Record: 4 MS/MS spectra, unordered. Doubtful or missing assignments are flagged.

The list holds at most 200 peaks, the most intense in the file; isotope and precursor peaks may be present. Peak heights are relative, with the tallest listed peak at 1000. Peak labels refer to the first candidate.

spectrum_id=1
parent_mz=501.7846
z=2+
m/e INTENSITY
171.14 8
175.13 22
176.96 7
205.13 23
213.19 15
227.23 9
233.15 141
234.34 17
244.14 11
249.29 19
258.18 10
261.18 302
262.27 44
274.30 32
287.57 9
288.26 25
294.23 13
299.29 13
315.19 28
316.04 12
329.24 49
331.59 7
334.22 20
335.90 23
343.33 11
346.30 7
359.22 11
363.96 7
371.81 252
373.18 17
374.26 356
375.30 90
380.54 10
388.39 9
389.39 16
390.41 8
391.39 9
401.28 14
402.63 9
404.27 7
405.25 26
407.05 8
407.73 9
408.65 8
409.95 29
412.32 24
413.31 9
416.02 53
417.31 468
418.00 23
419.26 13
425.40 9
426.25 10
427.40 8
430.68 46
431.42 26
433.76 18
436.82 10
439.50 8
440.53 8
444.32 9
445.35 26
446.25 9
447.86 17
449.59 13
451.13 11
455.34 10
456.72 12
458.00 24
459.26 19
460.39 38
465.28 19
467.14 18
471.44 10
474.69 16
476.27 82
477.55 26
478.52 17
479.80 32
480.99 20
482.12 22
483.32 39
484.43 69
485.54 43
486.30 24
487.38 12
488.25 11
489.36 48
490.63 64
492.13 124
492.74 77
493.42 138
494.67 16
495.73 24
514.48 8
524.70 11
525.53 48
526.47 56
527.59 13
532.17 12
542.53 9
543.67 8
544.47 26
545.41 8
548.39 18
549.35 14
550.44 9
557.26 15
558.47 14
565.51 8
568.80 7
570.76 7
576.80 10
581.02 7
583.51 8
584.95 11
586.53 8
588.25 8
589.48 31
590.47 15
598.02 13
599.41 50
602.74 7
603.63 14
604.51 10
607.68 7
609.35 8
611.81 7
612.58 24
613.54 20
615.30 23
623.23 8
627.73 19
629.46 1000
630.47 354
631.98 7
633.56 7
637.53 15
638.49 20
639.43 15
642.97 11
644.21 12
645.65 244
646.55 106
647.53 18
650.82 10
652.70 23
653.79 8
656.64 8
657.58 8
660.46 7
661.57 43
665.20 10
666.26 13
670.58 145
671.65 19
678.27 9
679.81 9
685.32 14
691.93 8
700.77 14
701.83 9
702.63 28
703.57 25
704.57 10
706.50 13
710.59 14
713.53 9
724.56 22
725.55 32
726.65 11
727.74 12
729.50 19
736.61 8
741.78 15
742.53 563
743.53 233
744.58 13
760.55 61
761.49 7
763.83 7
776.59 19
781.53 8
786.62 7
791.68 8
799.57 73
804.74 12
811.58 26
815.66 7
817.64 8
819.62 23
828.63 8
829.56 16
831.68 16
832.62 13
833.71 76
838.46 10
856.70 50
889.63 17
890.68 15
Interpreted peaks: 629.46 = y6, 742.53 = y7, 371.81 = y7^2, 261.18 = b2, 374.26 = b3, 445.35 = b4, 724.56 = y7-H2O, 233.15 = a2, 417.31 = a4, 375.30 = b3 iso1, 446.25 = b4 iso1, 630.47 = y6 iso1
Ranked matches:
- M[Dioxidation]PIAQGLLK, likely, 65%
- LFLPEEVR, long shot, 5%
- something else, long shot, 30%

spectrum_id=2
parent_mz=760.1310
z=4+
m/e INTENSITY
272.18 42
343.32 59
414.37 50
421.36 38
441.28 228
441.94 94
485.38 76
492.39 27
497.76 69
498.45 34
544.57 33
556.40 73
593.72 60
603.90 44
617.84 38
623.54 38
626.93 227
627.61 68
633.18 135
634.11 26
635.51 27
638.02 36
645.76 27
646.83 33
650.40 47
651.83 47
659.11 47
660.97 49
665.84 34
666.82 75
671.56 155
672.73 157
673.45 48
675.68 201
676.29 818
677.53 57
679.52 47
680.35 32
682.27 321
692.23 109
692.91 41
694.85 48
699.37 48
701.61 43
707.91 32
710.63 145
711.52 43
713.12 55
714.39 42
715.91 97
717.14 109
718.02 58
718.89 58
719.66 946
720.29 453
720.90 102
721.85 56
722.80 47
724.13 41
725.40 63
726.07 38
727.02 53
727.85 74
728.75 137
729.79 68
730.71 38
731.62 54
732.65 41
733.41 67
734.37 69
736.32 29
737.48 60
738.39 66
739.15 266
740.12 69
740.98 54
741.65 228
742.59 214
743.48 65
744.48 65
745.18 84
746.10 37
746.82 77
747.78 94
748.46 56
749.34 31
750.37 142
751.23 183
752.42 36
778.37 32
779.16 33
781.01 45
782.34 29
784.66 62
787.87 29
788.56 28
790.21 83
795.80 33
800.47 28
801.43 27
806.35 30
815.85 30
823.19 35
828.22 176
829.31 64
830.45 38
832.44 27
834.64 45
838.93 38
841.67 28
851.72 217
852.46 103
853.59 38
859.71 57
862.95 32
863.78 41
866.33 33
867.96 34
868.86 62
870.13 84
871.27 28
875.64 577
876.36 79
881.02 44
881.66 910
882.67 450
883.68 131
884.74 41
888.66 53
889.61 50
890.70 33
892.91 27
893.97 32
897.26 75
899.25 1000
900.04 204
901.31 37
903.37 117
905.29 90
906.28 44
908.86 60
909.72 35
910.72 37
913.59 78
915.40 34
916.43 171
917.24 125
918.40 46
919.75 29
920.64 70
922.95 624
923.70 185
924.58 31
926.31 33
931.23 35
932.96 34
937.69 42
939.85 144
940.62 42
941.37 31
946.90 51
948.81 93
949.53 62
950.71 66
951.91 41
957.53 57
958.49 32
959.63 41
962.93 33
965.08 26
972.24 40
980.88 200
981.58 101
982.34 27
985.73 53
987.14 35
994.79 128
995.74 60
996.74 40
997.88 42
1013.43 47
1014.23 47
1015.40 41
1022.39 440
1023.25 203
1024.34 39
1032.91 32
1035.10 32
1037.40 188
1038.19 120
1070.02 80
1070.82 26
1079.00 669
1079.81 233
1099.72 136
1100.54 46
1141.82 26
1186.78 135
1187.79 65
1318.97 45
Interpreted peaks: 272.18 = y2, 485.38 = y5, 556.40 = y6, 881.66 = y9, 441.28 = y9^2, 994.79 = y10, 725.40 = b6, 717.14 = b13^2, 905.29 = b16^2, 1022.39 = b18^2, 1079.00 = b19^2, 719.66 = b19^3, 851.72 = b23^3, 922.95 = b26^3, 882.67 = y9 iso1, 995.74 = y10 iso1
Ranked matches:
- HAESHYTTPHGTLFTQSFLPLDAAAAPR with an M+1 precursor, very likely, 85%
- HAESHYTTPHGTLFTQ[Deamidated]SFLPLDAAAAPR, long shot, 10%

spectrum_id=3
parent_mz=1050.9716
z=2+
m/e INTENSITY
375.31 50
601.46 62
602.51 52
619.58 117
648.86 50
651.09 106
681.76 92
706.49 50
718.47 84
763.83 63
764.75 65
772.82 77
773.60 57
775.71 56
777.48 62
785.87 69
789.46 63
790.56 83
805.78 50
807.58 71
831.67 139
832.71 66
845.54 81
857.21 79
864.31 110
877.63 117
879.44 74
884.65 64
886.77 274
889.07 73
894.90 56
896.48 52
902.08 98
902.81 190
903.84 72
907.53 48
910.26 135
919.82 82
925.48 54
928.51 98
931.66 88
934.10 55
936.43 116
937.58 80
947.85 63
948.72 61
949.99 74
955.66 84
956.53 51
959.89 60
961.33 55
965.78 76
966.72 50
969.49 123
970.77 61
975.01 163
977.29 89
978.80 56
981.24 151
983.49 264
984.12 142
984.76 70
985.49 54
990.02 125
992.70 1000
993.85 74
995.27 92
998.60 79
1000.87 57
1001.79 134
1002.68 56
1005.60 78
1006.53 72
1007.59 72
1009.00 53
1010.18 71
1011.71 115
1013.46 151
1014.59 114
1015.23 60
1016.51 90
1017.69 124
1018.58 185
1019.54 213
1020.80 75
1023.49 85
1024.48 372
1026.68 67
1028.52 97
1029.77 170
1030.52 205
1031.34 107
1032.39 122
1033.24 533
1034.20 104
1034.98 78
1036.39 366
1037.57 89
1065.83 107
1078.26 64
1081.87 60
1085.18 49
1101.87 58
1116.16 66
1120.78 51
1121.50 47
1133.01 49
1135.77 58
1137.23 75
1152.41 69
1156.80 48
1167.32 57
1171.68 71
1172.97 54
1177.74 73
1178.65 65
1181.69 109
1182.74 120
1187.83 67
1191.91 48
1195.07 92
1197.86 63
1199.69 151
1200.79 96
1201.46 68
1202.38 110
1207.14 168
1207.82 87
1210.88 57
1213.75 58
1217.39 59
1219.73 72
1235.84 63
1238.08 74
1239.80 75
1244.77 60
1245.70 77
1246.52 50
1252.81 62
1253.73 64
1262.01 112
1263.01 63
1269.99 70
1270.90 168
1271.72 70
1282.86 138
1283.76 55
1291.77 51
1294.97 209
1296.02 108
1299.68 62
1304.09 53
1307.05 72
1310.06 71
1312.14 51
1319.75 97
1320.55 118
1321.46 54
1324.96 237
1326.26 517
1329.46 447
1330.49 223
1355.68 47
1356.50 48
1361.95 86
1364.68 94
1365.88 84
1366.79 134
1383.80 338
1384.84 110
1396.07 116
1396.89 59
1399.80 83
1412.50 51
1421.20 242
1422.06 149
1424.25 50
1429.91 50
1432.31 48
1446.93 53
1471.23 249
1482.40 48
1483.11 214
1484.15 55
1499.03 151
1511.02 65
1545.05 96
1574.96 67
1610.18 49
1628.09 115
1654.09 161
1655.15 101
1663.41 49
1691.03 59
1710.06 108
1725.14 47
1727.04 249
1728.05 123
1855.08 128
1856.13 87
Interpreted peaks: 718.47 = y6, 831.67 = y7, 902.81 = y8, 1065.83 = y9, 1294.97 = y11, 1396.07 = y12, 1483.11 = y13, 1654.09 = y15, 1725.14 = y16, 619.58 = b6, 807.58 = b8, 1199.69 = b11, 1270.90 = b12, 1383.80 = b13, 1499.03 = b14, 1628.09 = b15, 1727.04 = b16, 1855.08 = b17, 790.56 = b8-NH3, 1182.74 = b11-NH3, 1252.81 = b12-H2O, 1253.73 = b12-NH3, 1710.06 = b16-NH3, 832.71 = y7 iso1, 903.84 = y8 iso1, 1200.79 = b11 iso1, 1271.72 = b12 iso1, 1296.02 = y11 iso1, 1384.84 = b13 iso1, 1396.89 = y12 iso1, 1484.15 = y13 iso1, 1655.15 = y15 iso1, 1728.05 = b16 iso1, 1856.13 = b17 iso1
Ranked matches:
- VNYAGNSTN[Deamidated]NYALDEVQEV, toss-up, 45%
- VNYAGNSTNN[Deamidated]YALDEVQEV, toss-up, 40%
- VNYAGN[Deamidated]STNNYALDEVQEV, long shot, 10%
- VN[Deamidated]YAGNSTNNYALDEVQEV, long shot, 5%

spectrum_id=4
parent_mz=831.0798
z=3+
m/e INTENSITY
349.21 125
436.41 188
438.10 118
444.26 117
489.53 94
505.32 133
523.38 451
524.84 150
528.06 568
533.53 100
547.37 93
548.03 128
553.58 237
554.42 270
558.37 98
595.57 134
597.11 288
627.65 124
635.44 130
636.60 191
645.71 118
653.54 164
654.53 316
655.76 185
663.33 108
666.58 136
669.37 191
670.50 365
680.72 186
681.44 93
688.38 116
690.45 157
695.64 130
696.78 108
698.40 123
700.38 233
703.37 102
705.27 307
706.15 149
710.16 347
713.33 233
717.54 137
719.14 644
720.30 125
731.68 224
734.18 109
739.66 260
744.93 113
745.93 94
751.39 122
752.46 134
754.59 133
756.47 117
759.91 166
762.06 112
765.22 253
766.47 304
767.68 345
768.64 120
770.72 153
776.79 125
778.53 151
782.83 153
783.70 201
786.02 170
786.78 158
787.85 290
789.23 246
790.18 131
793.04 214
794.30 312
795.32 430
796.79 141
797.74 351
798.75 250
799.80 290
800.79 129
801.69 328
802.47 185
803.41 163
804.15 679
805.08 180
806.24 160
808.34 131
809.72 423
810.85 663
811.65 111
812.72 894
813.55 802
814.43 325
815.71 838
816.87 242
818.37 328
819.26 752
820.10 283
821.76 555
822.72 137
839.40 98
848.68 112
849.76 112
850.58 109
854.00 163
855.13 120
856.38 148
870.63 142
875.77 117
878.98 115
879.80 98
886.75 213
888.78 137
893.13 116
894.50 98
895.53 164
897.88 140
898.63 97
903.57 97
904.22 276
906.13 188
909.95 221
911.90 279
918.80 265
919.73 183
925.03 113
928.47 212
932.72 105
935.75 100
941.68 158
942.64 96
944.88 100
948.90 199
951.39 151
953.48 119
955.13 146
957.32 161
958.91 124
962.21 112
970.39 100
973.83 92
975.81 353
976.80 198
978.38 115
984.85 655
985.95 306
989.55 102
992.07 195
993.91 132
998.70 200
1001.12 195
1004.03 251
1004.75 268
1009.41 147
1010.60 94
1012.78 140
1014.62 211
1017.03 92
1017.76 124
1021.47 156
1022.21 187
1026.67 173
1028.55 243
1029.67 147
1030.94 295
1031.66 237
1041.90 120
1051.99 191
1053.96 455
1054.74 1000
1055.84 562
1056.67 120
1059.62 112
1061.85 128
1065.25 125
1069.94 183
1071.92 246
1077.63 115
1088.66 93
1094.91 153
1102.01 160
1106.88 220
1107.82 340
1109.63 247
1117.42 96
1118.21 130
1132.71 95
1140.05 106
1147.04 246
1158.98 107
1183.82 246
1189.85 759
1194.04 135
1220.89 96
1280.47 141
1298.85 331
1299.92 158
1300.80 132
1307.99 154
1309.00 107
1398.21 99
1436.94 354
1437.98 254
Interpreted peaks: 436.41 = y4, 523.38 = y5, 636.60 = y6, 870.63 = y8, 1054.74 = y10, 528.06 = y10^2, 1183.82 = y11, 1298.85 = y12, 778.53 = y15^2, 1117.42 = y22^2, 848.68 = b9, 935.75 = b10, 597.11 = b13^2, 654.53 = b14^2, 1436.94 = b15, 719.14 = b15^2, 767.68 = b16^2, 984.85 = b20^2, 1071.92 = b22^2, 1158.98 = b24^2, 1055.84 = y10 iso1, 1299.92 = y12 iso1, 1437.98 = b15 iso1
Ranked matches:
- VTGIHVAGLSSAVDEPSSM[Oxidation]ISSSSR with an M+1 precursor, near certain, 99%

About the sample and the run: The analysed material came from Selaginella moellendorffii. Enzyme used for proteolysis: trypsin. The mass spectrometer used for acquisition was Orbitrap Fusion Lumos. Fragments were measured at unit resolution, so match them within 0.5 m/z.